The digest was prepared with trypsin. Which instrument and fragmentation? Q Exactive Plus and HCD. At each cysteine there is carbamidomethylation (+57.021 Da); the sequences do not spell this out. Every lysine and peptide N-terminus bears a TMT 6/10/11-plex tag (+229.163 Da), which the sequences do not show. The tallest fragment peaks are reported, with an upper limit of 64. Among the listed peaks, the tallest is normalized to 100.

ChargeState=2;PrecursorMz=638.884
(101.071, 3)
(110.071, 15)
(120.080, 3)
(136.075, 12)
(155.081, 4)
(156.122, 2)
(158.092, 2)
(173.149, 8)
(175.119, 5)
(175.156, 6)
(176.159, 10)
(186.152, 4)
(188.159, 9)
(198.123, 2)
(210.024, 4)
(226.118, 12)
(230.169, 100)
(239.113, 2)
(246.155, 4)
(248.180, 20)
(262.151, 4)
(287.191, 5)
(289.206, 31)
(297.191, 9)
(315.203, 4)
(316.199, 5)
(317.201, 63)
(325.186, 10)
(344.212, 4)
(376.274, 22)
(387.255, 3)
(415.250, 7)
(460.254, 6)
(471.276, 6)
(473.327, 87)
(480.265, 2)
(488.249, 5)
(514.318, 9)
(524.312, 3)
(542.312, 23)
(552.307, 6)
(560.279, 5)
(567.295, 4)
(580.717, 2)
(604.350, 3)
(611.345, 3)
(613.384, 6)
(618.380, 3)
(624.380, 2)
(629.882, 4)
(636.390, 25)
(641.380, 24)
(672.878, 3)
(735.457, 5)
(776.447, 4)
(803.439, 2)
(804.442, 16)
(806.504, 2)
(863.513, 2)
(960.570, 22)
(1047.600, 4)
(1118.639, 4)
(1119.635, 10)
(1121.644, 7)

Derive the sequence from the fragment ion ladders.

From precursor m/z 638.884 and charge 2+, the neutral mass comes to 1275.753 Da.

The y-ion series, read from the C-terminus, with a start of 19.018 (water plus a proton):
y1 376.274: +357.256 = K(+229.16)
y2 473.327: +97.053 = P
y3 636.390: +163.063 = Y
y4 735.457: +99.067 = V
y 863.513: +128.056 = maybe Q, or A + G; order not shown
y 960.570: +97.057 = P
Remaining mass between the last y ion and MH+: 316.19 = S with the terminal +229.16

b series, reading in from the N-terminus, initial value a proton (1.007):
b1 317.201: +316.194 = S with the terminal +229.16
b3 471.276: +154.075 = maybe G + P; order not shown
b4 542.312: +71.036 = A
b5 641.380: +99.068 = V
b6 804.442: +163.062 = Y
Going from the last b ion to the whole peptide (MH+ minus water): 454.31 = maybe K(+229.16) + P; order not shown

From b 471.276, y 863.513 and the neutral mass: 57.02 = G

The peptide SPGAVYPK is the match, with a theoretical mass of 1275.759 Da.

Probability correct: 0.99
Peak annotations: 136.08 (imm(Y)), 155.08 (PG internal), 226.12 (PGA internal), 230.17 (whole tag), 289.21 (a1), 317.20 (b1), 325.19 (PGAV internal), 376.27 (y1), 471.28 (b3), 473.33 (y2), 488.25 (PGAVY internal), 514.32 (a4), 542.31 (b4), 613.38 (a5), 618.38 (y3-H2O), 629.88 (parent-H2O 2+), 636.39 (y3), 641.38 (b5), 735.46 (y4), 776.45 (a6), 804.44 (b6), 863.51 (y6), 960.57 (y7)